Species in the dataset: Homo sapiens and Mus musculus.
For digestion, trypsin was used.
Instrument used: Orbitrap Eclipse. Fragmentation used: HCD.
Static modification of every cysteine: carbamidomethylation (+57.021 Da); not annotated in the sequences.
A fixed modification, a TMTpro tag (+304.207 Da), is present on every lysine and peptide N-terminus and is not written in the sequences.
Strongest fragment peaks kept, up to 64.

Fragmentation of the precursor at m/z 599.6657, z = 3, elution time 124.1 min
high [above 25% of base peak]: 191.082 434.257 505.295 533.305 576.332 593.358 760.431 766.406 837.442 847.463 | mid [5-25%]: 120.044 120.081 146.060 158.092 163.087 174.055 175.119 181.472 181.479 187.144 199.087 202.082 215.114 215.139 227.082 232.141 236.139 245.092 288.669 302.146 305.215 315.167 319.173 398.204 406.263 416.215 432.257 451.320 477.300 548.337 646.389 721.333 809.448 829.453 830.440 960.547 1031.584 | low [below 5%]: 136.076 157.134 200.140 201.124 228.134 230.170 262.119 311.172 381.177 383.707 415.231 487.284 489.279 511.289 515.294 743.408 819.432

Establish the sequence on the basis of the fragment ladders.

The 3+ precursor at m/z 599.6657 corresponds to a neutral mass of 1795.975 Da.

y series (read from the C-terminus; start 19.018, water plus a proton):
y1 175.119: +156.101 = R
y2 232.141: +57.022 = G
y3 319.173: +87.032 = S
y4 432.257: +113.084 = L/I
y5 533.305: +101.048 = T
y6 646.389: +113.084 = L/I
y7 760.431: +114.042 = N
y8 847.463: +87.032 = S
y9 960.547: +113.084 = L/I
y10 1031.584: +71.037 = A
Beyond the last y ion, up to the whole peptide (MH+): 765.40 = an open gap

b series | from N-terminus | start H+ (1.007):
b1 434.257: +433.250 = E with the terminal +304.21
b2 505.295: +71.038 = A
b3 576.332: +71.037 = A
b4 766.406: +190.074 = W(+3.99)
b5 837.442: +71.036 = A

The peptide in the match is EAAW(kyn)AISNLTISGR, at 1795.975 Da by calculation. The mass differences alone cannot distinguish L from I.

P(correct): 0.90
Marked peaks: 158.092: y1-17 | 175.119: y1 | 187.144: internal LT-28 | 200.140: internal NL-28 | 201.124: internal IS | 202.082: internal SN | 215.114: y2-17 | 215.139: internal LT | 228.134: internal NL | 232.141: y2 | 262.119: internal AW(kyn) | 302.146: y3-17 | 305.215: cleaved tag | 315.167: internal ISN | 319.173: y3 | 406.263: a1 | 415.231: y4-17 | 416.215: internal SNLT | 432.257: y4 | 434.257: b1 | 477.300: a2 | 487.284: b2-18 | 505.295: b2 | 515.294: y5-18 | 533.305: y5 | 548.337: a3 | 576.332: b3 | 646.389: y6 | 743.408: y7-17 | 760.431: y7 | 766.406: b4 | 809.448: a5 | 819.432: b5-18 | 829.453: y8-18 | 830.440: y8-17 | 837.442: b5 | 847.463: y8 | 960.547: y9 | 1031.584: y10